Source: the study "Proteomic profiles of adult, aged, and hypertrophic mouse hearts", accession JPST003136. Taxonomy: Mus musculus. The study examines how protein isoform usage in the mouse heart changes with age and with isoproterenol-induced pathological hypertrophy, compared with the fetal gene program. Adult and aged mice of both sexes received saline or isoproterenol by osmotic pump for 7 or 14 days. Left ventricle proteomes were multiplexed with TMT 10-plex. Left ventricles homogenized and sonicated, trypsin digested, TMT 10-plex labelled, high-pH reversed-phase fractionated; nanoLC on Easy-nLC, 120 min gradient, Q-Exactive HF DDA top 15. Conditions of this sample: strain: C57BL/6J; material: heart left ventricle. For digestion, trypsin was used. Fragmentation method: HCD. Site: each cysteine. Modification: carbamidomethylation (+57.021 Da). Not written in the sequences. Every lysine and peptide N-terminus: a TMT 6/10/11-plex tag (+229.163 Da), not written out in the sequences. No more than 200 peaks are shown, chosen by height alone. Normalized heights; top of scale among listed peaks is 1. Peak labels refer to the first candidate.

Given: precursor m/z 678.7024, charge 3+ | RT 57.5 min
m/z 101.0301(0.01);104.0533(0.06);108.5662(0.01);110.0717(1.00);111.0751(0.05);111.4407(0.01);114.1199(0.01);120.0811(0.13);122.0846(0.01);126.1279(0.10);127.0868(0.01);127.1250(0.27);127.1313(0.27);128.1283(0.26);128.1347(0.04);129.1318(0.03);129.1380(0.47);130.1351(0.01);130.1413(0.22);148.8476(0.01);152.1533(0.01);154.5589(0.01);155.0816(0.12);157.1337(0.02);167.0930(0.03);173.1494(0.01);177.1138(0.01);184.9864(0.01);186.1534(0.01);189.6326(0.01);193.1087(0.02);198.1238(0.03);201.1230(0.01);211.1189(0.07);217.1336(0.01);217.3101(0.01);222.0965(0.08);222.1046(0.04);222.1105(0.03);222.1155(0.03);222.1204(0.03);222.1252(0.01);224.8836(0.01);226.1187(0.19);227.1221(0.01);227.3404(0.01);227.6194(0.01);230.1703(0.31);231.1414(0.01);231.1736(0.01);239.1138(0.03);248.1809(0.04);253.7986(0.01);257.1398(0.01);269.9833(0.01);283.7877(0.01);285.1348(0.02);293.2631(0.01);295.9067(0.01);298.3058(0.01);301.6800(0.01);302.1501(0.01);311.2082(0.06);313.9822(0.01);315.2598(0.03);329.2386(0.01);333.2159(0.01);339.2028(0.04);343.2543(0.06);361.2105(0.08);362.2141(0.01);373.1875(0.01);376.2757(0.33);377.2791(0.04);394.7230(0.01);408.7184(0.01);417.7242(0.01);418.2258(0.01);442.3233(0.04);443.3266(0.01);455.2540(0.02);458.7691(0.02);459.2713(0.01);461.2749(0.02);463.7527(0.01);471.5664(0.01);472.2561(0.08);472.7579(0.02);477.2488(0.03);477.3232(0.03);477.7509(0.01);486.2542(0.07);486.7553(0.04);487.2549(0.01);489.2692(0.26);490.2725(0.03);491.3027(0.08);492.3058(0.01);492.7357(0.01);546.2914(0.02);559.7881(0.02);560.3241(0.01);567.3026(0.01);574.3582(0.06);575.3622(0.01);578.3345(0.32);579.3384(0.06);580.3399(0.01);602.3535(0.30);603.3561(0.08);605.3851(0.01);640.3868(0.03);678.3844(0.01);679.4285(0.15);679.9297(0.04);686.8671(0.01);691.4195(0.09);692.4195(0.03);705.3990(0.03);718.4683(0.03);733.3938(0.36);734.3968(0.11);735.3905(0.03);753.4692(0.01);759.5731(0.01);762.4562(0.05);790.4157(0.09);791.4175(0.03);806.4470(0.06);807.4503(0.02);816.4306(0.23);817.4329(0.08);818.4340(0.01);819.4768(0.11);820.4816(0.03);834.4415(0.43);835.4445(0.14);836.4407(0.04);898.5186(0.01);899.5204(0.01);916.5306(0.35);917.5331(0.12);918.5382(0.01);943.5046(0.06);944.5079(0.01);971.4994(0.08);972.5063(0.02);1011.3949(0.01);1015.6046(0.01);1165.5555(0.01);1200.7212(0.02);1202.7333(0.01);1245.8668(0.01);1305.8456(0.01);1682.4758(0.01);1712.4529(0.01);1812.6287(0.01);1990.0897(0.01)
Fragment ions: 104.05 = M immonium; 110.07 = H immonium; 111.08 = H immonium iso1; 120.08 = F immonium; 126.13 = tag reporter; 127.09 = internal PG-CO; 127.13 = tag reporter; 127.13 = tag reporter; 128.13 = tag reporter; 128.13 = tag reporter; 129.13 = tag reporter; 129.14 = tag reporter; 130.14 = tag reporter; 130.14 = tag reporter; 155.08 = internal PG; 201.12 = internal IS; 211.12 = internal TH-CO; 226.12 = internal PGA; 227.12 = internal PGA iso1; 230.17 = cleaved tag; 231.17 = cleaved tag iso1; 239.11 = internal TH; 257.14 = internal HF-CO; 285.13 = internal HF; 302.15 = internal FPG; 333.22 = a1; 339.20 = internal PGAI; 361.21 = b1; 362.21 = b1 iso1; 373.19 = internal QIM; 376.28 = y1; 377.28 = y1 iso1; 458.77 = y7 2+; 459.27 = y7 2+ iso1; 461.27 = a2; 477.25 = b6-H2O 2+; 477.75 = b6-H2O 2+ iso1; 486.25 = b6 2+; 486.76 = b6 2+ iso1; 487.25 = b6 2+ iso2; 489.27 = b2; 490.27 = b2 iso1; 491.30 = y2; 492.31 = y2 iso1; 559.79 = b7 2+; 560.32 = y3-H2O; 574.36 = a3; 575.36 = a3 iso1; 578.33 = y3; 579.34 = y3 iso1; 580.34 = y3 iso2; 602.35 = b3; 603.36 = b3 iso1; 691.42 = y4; 692.42 = y4 iso1; 705.40 = a4; 733.39 = b4; 734.40 = b4 iso1; 762.46 = y5; 806.45 = a5; 807.45 = a5 iso1; 816.43 = b5-H2O; 817.43 = b5-H2O iso1; 818.43 = b5-H2O iso2; 819.48 = y6; 820.48 = y6 iso1; 834.44 = b5; 835.44 = b5 iso1; 836.44 = b5 iso2; 898.52 = y7-H2O; 899.52 = y7-H2O iso1; 916.53 = y7; 917.53 = y7 iso1; 918.54 = y7 iso2; 943.50 = a6; 944.51 = a6 iso1; 971.50 = b6; 972.51 = b6 iso1
Call: MQIMTHFPGAISDK
ID confidence: confident
Chemical formula: C85[13C]8H150N20[15N]2O24S2; Precursor mass error: +0.5 ppm; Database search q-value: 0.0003; Protein: D-beta-hydroxybutyrate dehydrogenase, mitochondrial (Bdh1, Q80XN0); Residues: 326-339; Organism: Mus musculus; Measured neutral mass: 2033.085 Da
Probably mixed in: IVYLYTK [z=2] - 442.32 = b2; 477.32 = y2; 605.39 = b3; 640.39 = y3; 718.47 = b4; 753.47 = y4; 1015.60 = y6